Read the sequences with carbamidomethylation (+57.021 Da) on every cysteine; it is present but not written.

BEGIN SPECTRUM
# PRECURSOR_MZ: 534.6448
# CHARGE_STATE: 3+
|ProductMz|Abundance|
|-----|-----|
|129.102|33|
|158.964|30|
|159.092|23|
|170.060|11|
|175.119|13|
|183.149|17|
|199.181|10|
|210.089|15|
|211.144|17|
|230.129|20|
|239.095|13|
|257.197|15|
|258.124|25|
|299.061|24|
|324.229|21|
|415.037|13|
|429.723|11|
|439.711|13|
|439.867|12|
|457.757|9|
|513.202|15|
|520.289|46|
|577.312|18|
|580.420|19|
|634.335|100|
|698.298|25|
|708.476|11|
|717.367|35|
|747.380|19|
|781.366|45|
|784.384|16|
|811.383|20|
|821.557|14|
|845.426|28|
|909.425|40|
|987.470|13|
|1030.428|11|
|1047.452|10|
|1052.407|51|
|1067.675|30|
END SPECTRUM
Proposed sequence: KKPILIGAM(ox)GGPFTR
Match confidence: 99%
PTMs: oxidation on M9 | Elemental formula: C73H124N20O18S | Error: +0.2 ppm | Explained intensity: 47% | Bond coverage: 8 of 14 | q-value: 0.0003 | Protein's organism: Nitrososphaera viennensis | Observed mass: 1600.913 Da | Residues whose order the peaks leave open: P3-L5, G7-A8, P12-T14
Fragment annotation:
- 129.102: b2++
- 175.119: y1
- 257.197: b2
- 324.229: internal-PIL
- 520.289: y4
- 577.312: y5
- 580.420: b5
- 634.335: y6
- 717.367: y7-CH4SO
- 781.366: y7
- 821.557: b8
- 845.426: y9-CH4SO
- 909.425: y9

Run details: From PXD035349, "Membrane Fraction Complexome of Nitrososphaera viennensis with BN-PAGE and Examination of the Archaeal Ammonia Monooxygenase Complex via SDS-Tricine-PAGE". The sample comes from Nitrososphaera viennensis EN76. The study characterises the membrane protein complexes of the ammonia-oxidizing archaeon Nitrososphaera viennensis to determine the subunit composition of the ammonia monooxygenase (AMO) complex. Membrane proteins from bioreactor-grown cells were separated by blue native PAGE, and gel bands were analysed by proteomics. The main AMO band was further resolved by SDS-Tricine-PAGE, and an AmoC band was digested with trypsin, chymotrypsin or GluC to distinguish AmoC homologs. Conditions of this sample: strain: EN76; material: membrane fraction; medium: freshwater medium with ammonium chloride and pyruvate; setting: continuous bioreactor culture; extract: n-dodecyl-beta-D-maltoside solubilised membrane proteins, gel bands. The proteins had been digested by trypsin. Instrument used: Q Exactive HF. The peak lists were processed by MaxQuant, which moves fragments of known charge to their 1+ m/z.